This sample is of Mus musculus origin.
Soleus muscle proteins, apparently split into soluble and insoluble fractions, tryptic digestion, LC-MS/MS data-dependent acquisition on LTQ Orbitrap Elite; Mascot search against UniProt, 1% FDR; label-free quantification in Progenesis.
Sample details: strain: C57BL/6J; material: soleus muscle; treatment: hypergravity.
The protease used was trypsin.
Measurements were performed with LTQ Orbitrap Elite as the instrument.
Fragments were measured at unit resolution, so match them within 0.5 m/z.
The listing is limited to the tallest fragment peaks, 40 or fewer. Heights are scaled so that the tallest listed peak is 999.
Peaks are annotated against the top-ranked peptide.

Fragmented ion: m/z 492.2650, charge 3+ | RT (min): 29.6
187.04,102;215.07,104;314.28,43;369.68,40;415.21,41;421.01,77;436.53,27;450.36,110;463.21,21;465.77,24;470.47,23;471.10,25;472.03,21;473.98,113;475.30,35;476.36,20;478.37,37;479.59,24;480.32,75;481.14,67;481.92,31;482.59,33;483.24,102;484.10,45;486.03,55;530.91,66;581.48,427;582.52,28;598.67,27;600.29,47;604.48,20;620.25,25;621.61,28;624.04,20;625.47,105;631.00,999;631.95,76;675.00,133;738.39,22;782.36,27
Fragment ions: y9 2+ at 530.91, y10 2+ +T at 581.48, y11 2+ +V at 631.00, b2 +TL at 215.07, b4 +VT at 415.21, a2 at 187.04
Shortlist:
#1 TLVTVTPQGSC(cam)RR [90%]
Modified residues: carbamidomethylation on C11; Monoisotopic mass: 1473.7722 Da; Matched intensity: 52%; Bond coverage: 3 of 12; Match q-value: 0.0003; Protein: Cartilage intermediate layer protein 2 (Cilp2, D3Z7H8)